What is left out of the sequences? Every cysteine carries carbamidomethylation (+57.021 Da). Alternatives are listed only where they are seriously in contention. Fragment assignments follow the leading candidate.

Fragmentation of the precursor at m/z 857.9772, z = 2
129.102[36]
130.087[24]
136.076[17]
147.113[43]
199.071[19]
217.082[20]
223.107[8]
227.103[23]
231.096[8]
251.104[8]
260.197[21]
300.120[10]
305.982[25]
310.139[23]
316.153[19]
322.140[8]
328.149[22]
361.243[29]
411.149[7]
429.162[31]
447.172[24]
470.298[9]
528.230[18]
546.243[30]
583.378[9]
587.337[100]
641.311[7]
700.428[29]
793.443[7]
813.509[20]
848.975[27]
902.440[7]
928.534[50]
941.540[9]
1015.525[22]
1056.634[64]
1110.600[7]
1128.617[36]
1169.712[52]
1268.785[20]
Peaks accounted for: y1 +K at 147.113; y2 +I at 260.197; y3 +T at 361.243; y5 +PE at 587.337; y6 +L at 700.428; y7 +I at 813.509; y8 +D at 928.534; y9 +K at 1056.634; y10 +L at 1169.712; y11 +V at 1268.785; y14++ +TSE at 793.443; b2 +ET at 231.096; b4 +SE at 447.172; b5 +V at 546.243; b8 +LKD at 902.440; b9 +I at 1015.525; b10 +L at 1128.617; y1-H2O at 129.102; y1-NH3 at 130.087; b3-H2O at 300.120; b4-H2O at 429.162; b5-H2O at 528.230; b6-H2O at 641.311; b10-H2O at 1110.600; p-H2O++ at 848.975; SE-H2O internal at 199.071; SE internal at 217.082; PE internal at 227.103; PET-H2O internal at 310.139; SEV internal at 316.153; PET internal at 328.149; EVLK internal at 470.298
Candidate: ETSEVLKDILPETIK 0.99
Mods: none
Molecular formula: C76H131N17O27
Calculated monoisotopic mass: 1713.9400 Da
Matched intensity: 90%
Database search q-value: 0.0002
Organism: Clostridioides difficile
Stretches of unproven order: S3-E4, P11-E12

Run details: Source species: Clostridioides difficile 630. Sample details: strain: 630; material: spores; extract: total spore proteins, urea 8 M. The proteins had been digested by trypsin. These are HCD spectra acquired on Q Exactive HF.